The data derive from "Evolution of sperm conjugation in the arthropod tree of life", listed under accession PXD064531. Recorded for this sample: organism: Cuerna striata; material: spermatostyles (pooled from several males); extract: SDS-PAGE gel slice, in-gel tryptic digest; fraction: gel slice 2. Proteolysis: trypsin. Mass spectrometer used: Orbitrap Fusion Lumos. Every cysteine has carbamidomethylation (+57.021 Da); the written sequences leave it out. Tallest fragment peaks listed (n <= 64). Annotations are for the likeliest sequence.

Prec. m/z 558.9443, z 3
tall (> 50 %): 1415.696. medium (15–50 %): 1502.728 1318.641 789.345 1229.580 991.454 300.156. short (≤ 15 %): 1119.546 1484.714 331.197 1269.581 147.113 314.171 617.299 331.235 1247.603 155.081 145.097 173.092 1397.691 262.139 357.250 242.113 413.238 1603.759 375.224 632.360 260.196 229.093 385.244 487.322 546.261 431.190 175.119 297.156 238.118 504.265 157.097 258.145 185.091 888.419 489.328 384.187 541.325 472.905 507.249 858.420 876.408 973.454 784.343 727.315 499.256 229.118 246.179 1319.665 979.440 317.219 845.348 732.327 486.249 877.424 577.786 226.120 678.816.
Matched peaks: 145.097 a2, 147.113 y1, 155.081 b2-H2O, 157.097 internal SP-CO, 173.092 b2, 185.091 internal SP, 229.118 internal LD, 242.113 b3-H2O, 258.145 internal KE, 262.139 y2, 297.156 internal PAQ, 375.224 y3, 384.187 internal SPAQ, 486.249 y4-H2O, 504.265 y4, 632.360 y5, 858.420 y7-H2O, 973.454 y8-H2O, 991.454 y8, 1119.546 y9, 1229.580 y10-H2O, 1247.603 y10, 1318.641 y11, 1397.691 y12-H2O, 1415.696 y12, 1484.714 y13-H2O, 1502.728 y13, 1603.759 y14
Putative peptide: ATSPAQKDEDKELDK
How sure: secure, 99%
Runners-up: none close
Mods: none; Intensity explained: 65%; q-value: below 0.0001; Stretches of unproven order: D8-D10